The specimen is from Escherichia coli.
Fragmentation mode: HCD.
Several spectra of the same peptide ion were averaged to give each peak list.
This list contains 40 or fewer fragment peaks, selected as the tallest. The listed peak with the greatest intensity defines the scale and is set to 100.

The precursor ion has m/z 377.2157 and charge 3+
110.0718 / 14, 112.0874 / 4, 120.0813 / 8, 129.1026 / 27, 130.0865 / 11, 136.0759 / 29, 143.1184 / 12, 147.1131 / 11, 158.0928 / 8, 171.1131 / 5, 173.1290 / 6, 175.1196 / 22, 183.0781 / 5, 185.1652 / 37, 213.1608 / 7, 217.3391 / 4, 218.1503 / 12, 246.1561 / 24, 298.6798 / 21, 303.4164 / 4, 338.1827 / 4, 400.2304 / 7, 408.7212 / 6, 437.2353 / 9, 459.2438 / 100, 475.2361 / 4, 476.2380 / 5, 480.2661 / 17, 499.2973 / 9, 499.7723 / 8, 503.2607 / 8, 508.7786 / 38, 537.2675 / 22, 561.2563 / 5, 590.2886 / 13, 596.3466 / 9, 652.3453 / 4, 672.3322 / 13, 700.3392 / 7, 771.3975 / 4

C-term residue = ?
The residue is arginine (R).

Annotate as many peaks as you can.
mz,ion
112.0874,immonium R-NH3
158.0928,y1-NH3
175.1196,y1
185.1652,a2
213.1608,b2
246.1561,y2
408.7212,y7^2
459.2438,y8^2
499.7723,y9-H2O^2
508.7786,y9^2
561.2563,y5
700.3392,y6-NH3

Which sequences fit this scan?
LVTVREGEAR - secure, 99%

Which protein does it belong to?
Inosine-5'-monophosphate dehydrogenase (guaB, P0ADG7), residues 159 to 168.

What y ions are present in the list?
y1, y2, y5, y7, y8 and y9.

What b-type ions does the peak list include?
b2.